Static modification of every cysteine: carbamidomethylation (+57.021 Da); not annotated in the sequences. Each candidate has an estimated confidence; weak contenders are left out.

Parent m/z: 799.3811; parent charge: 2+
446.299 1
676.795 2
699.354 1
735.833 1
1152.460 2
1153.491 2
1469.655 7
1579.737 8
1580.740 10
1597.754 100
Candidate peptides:
  SNGVILDNWDLSVK with a calcium ion in place of two protons (+37.947 Da) (unlocalised) [weak, 40%]
  something unlisted [weak, 60%]
Precursor neutral mass: 1596.748 Da
Peak identities: 446.299 (y4) | 1152.460 (b10) | 1597.754 (precursor)

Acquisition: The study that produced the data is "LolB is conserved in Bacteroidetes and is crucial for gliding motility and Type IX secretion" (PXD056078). Source organism: Flavobacterium johnsoniae. enzyme=trypsin. Run on timsTOF Pro.